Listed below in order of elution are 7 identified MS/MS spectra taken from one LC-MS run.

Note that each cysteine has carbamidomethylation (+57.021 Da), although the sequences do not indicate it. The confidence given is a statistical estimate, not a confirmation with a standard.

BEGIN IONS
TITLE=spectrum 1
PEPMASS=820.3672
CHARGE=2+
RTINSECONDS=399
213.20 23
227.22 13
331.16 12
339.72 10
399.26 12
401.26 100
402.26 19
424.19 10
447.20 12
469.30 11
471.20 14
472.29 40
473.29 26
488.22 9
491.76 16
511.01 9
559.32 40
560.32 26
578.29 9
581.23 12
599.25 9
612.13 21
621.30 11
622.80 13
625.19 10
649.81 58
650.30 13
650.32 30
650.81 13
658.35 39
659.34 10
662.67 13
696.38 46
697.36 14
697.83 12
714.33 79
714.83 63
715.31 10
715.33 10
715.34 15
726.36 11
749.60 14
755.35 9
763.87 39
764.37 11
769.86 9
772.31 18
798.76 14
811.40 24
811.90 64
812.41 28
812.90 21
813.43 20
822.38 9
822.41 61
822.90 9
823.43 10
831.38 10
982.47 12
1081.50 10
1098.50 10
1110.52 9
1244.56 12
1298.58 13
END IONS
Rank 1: IVEGSGDGDNHSAPER [very high, 98%]
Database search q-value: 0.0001
Precursor neutral mass: 1638.720 Da
Assignments:
213.20 b2
399.26 b4
401.26 y3
402.26 y3 isotope
472.29 y4
491.76 y9^2+
559.32 y5
621.30 y12^2+
649.81 y13^2+
658.35 b7
659.34 b7 isotope
696.38 y6
714.33 y14^2+
763.87 y15^2+
811.40 precursor-18^2+
812.41 b9-18
982.47 y9
1081.50 b11
1298.58 y13

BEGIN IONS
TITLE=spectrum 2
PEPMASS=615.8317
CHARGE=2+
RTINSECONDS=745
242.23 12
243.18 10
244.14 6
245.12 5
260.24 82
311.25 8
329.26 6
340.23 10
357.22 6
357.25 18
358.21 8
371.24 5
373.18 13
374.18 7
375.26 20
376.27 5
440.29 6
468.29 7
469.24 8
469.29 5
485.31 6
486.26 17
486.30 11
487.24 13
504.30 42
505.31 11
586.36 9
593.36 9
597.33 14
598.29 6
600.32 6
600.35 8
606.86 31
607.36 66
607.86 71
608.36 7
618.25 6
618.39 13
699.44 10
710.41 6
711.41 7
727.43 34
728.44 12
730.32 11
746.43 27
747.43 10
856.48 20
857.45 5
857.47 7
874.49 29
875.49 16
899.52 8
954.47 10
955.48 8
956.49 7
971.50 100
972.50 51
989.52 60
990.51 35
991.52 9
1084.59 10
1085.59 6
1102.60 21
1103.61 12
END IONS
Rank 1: KLDQEIEDLK [very high, 99%]
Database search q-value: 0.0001
Precursor neutral mass: 1229.649 Da
Assignments:
242.23 b2
260.24 y2
329.26 a3
340.23 b3-17
357.25 b3
375.26 y3
376.27 y3 isotope
468.29 b4-17
485.31 b4
504.30 y4
505.31 y4 isotope
586.36 a5
597.33 b5-17
598.29 b5-17 isotope
600.35 y5-17
606.86 precursor-18^2+
699.44 a6
710.41 b6-17
727.43 b6
746.43 y6
747.43 y6 isotope
856.48 b7
874.49 y7
875.49 y7 isotope
954.47 b8-17
955.48 b8-17 isotope
971.50 b8
972.50 b8 isotope
989.52 y8
990.51 y8 isotope
1084.59 b9
1102.60 y9
1103.61 y9 isotope

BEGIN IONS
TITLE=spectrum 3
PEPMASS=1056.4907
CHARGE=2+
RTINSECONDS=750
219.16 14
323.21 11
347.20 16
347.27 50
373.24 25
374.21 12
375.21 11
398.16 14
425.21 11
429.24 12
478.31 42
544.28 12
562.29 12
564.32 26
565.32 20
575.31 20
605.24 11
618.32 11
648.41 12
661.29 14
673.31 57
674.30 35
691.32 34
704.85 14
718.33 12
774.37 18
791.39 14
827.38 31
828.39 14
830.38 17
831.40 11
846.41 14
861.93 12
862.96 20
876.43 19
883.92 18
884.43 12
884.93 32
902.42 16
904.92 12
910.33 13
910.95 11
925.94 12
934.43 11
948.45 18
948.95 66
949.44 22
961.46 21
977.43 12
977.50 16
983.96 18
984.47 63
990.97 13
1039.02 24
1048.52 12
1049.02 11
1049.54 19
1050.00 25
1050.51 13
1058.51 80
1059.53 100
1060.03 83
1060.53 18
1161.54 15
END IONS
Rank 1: ASQSSTETQGPSSESGLMTVK [high, 90%]
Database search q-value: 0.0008
Precursor neutral mass: 2110.967 Da
Assignments:
347.27 y3
478.31 y4
544.28 b6-18
562.29 b6
648.41 y6
673.31 b7-18
691.32 b7
718.33 y7-17
774.37 b8-18
846.41 y8-18
902.42 b9-18
934.43 y9-17
977.43 b10
1161.54 b12

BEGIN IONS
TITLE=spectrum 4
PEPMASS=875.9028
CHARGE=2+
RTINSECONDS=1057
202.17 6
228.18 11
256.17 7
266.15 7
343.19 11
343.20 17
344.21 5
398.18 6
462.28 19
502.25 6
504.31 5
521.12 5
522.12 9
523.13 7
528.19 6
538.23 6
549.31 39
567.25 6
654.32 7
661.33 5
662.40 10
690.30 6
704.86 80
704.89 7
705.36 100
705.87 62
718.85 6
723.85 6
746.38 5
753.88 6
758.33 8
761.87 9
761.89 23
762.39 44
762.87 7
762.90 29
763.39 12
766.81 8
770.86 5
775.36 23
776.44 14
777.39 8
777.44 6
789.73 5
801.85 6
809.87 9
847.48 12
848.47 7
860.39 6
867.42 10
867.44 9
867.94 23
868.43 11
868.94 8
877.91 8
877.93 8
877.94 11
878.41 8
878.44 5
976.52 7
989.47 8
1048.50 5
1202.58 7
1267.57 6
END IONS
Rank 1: DLNPDGYEANISTWR [very high, 99%]
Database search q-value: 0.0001
Precursor neutral mass: 1749.791 Da
Assignments:
343.20 b3
462.28 y3
538.23 b5-17
549.31 y4
662.40 y5
704.86 y12^2+
761.89 y13^2+
775.36 b7
776.44 y6
777.39 y6 isotope
847.48 y7
848.47 y7 isotope
976.52 y8
1202.58 b11

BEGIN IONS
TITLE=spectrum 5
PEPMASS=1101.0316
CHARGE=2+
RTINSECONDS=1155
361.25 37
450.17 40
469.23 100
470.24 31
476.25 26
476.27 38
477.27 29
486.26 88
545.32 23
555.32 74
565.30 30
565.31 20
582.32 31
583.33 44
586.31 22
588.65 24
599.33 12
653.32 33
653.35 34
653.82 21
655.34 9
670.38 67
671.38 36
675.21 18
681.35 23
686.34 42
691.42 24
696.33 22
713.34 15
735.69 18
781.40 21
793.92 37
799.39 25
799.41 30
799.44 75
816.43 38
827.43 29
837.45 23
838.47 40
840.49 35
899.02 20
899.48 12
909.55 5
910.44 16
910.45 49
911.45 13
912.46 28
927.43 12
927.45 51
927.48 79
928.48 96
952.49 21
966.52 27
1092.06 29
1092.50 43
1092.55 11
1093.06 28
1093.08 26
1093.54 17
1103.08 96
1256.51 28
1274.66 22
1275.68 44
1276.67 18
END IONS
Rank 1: QLDELAEQPPDQFTLDDVK [high, 90%]
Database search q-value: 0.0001
Precursor neutral mass: 2200.049 Da
Assignments:
361.25 y3
469.23 b4-17
470.24 b4-17 isotope
476.27 y4
486.26 b4
582.32 b5-17
599.33 b5
653.35 b6-17
670.38 b6
671.38 b6 isotope
781.40 b7-18
799.44 b7
837.45 y7
899.48 a8
909.55 b8-18
910.45 b8-17
911.45 b8-17 isotope
927.48 b8
1092.06 precursor-18^2+
1274.66 y11

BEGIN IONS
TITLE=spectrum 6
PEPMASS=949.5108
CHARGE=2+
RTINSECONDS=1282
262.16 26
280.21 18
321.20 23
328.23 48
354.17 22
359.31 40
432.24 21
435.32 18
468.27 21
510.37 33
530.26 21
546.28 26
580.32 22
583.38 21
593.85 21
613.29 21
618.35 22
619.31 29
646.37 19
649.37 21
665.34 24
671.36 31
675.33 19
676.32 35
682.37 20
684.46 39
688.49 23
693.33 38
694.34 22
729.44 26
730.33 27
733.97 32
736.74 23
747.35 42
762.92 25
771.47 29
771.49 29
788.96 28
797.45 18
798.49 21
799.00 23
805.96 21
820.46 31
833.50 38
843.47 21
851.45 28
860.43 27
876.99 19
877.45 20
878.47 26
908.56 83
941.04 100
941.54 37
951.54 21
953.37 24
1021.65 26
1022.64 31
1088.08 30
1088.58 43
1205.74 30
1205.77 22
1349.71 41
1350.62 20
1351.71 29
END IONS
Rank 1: MTAQNFAIIHSPIDVLK [very high, 99%]
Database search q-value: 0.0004
Precursor neutral mass: 1897.007 Da
Assignments:
359.31 y3
432.24 b4
546.28 b5
665.34 a6
675.33 b6-18
676.32 b6-17
684.46 y6
693.33 b6
694.34 b6 isotope
733.97 y13^2+
747.35 b7-17
771.47 y7
833.50 y15^2+
860.43 b8-17
877.45 b8
908.56 y8
1021.65 y9
1205.74 y11

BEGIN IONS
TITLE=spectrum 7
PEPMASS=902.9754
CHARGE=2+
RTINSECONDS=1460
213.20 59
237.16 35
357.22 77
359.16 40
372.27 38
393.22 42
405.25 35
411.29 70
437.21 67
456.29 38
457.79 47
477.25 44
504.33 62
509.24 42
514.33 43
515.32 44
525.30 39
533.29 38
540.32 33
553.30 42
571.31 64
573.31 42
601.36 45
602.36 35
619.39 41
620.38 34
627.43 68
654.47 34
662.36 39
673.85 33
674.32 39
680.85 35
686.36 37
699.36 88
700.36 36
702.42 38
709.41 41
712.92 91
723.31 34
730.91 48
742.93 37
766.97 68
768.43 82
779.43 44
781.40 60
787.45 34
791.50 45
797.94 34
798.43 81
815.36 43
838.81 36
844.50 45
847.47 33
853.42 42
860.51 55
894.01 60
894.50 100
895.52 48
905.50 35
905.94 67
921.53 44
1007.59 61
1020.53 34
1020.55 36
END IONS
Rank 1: VLDQDQVLFQDFIPK [very high, 99%]
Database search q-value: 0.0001
Precursor neutral mass: 1803.936 Da
Assignments:
213.20 b2
357.22 y3
456.29 b4
504.33 y4
553.30 b5-18
571.31 b5
619.39 y5
699.36 b6
700.36 b6 isotope
798.43 b7
853.42 y14^2+
894.01 precursor-18^2+
894.50 y7
895.52 y7 isotope
1007.59 y8

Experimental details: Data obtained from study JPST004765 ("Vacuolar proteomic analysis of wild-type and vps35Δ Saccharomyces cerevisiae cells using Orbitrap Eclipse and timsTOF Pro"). Taxon: Saccharomyces cerevisiae. Recorded for this sample: strain: BY4741; material: isolated vacuoles; genotype: vps35 deletion; time: stationary phase. Proteins were subjected to digestion with trypsin. Fragment tolerance: 0.5 m/z.